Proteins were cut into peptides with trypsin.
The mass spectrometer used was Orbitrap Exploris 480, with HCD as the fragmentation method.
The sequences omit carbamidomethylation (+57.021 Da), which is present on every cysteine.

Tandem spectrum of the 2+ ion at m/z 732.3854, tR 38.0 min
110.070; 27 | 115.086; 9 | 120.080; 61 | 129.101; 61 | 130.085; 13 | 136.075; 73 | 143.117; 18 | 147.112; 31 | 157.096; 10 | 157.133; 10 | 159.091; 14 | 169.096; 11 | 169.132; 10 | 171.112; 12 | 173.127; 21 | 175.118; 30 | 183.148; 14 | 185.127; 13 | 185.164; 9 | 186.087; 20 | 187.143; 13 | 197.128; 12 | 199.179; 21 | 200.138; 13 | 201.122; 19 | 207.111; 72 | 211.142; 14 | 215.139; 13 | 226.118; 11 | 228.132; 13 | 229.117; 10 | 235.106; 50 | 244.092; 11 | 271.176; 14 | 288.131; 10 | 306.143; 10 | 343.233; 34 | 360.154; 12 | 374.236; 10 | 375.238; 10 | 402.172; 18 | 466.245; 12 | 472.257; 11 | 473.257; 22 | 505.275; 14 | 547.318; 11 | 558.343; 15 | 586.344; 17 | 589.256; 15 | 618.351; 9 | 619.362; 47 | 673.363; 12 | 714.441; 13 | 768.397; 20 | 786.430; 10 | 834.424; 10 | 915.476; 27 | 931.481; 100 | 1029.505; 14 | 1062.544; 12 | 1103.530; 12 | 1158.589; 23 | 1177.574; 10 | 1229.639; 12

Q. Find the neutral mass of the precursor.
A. Neutral mass: 1462.756 Da; formula: (m/z − 1.00728) × 2.

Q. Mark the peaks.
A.
147.112: y1
343.233: y3
547.318: y5
834.424: y8
931.481: y9
466.245: y9++
1158.589: y12
1229.639: y13
235.106: b2
306.143: b3
129.101: y1-H2O
130.085: y1-NH3
288.131: b3-H2O
402.172: b5-H2O
207.111: a2
186.087: internal AGG
228.132: internal GGL
589.256: internal PSAEGF
120.080: imm. F

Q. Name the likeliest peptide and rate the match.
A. SFAGGLPSAEGFPVK
Match probability: 99%

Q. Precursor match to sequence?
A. The computed m/z is 732.3801; the error is therefore +7.2 ppm.

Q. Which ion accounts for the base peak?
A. The signal at m/z 931.481 corresponds to y9, namely the last 9 residues (PSAEGFPVK), charge 1+.

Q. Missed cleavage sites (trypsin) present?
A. Zero.